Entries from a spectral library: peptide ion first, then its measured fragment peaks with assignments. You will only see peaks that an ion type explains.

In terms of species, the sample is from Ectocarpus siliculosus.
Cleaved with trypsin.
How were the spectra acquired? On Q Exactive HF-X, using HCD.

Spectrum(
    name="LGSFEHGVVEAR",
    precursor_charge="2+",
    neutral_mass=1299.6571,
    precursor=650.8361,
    mz=[102.055,110.072,120.081,143.118,158.092,171.113,175.119,240.135,246.156,258.145,375.200,384.213,448.733,474.267,522.267,556.778,565.783,585.285,594.294,630.358,641.831,642.324,671.311,767.415,827.399,896.461],
    I=[126,474,382,214,97,297,495,112,880,256,135,499,115,245,286,95,385,98,536,1000,315,269,184,795,114,351],
    ion=["Imm-E","Imm-H","Imm-F","a2","y1-NH3","b2","y1","b3-H2O","y2","b3","y3","y7^2+","y8^2+","y4","y9^2+","y10-H2O^2+","y10^2+","y11-H2O^2+","y11^2+","y6","prec-H2O^2+","prec-NH3^2+","b6","y7","b8","y8"]
)
Assignment confidence: 0.99

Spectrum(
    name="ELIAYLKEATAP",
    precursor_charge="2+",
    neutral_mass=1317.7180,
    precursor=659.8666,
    mz=[102.055,116.071,136.076,185.129,187.107,215.139,225.124,242.187,243.134,249.159,277.155,338.209,348.192,356.219,409.246,427.256,572.305,590.318,616.329],
    I=[161,1000,496,66,247,463,53,66,506,160,85,104,48,111,103,70,70,86,68],
    ion=["a1","y1","Imm-Y","internal IA","y2","a2","b2-H2O","internal LK","b2","internal YL-CO","internal YL","b3-H2O","internal IAY","b3","b4-H2O","b4","b5-H2O","b5","y6"]
)
Assignment confidence: 0.99